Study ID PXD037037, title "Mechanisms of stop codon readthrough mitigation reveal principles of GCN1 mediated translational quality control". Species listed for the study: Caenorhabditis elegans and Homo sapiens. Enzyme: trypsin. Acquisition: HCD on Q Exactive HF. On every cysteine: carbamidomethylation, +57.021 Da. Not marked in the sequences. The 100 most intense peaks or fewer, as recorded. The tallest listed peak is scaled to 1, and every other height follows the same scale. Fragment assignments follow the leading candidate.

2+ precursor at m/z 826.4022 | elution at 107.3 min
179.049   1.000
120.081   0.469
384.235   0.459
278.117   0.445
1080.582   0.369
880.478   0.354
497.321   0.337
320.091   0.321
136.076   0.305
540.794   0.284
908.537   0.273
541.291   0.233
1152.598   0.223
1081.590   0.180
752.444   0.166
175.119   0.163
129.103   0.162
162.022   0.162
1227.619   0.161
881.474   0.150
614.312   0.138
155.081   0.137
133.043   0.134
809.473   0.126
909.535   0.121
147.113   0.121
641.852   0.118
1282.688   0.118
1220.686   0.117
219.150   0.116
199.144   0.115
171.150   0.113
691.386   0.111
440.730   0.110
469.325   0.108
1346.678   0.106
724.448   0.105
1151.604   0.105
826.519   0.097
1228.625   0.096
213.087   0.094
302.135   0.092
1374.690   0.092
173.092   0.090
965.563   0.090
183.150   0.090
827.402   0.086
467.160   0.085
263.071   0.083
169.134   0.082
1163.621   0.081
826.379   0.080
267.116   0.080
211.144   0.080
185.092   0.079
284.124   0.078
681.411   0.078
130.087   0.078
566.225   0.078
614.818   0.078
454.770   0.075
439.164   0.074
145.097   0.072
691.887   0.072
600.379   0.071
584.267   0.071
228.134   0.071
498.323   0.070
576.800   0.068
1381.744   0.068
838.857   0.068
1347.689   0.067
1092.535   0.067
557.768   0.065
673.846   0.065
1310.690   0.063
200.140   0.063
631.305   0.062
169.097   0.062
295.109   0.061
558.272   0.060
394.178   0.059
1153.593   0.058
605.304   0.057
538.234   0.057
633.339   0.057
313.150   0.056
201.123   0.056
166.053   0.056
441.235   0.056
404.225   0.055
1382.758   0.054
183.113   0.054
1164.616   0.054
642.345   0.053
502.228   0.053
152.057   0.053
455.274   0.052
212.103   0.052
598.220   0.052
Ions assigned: 179.049 is y1, 278.117 is y2, 228.134 is b2, 384.235 is b3, 497.321 is b4, 681.411 is b6, 752.444 is b7, 809.473 is b8, 908.537 is b9, 454.770 is b9^2+, 965.563 is b10, 1080.582 is b11, 540.794 is b11^2+, 1227.619 is b12, 614.312 is b12^2+, 1374.690 is b13, 1163.621 is b12-CH4SO, 605.304 is b12-H2O^2+, 1310.690 is b13-CH4SO, 200.140 is a2, 469.325 is a4, 724.448 is a7, 183.150 is internal LP-CO, 185.092 is internal PS, 211.144 is internal LP, 263.071 is internal DM(ox), 267.116 is internal M(ox)F-CO, 295.109 is internal M(ox)F, 313.150 is internal PSAG, 320.091 is internal GDM(ox), 394.178 is internal M(ox)FV, 467.160 is internal GDM(ox)F, 120.081 is imm F, 133.043 is imm C(cam), 455.274 is b9^2+ 13C, 498.323 is b4 13C, 541.291 is b11^2+ 13C, 614.818 is b12^2+ 13C, 909.535 is b9 13C, 1081.590 is b11 13C, 1164.616 is b12-CH4SO 13C, 1228.625 is b12 13C
Leading candidate: LNRLPSAGVGDM(ox)FVC
Match confidence: near certain
Modified residues: oxidation on M12 | Precursor mass error: +2.4 ppm | Intensity explained: 56% | Cleavages seen: 12 of 14 | Protein match: Large ribosomal subunit protein uL14 (rpl-23, P48158) | Organism: Caenorhabditis elegans | Observed mass: 1650.790 Da | Termini: one end was not made by the enzyme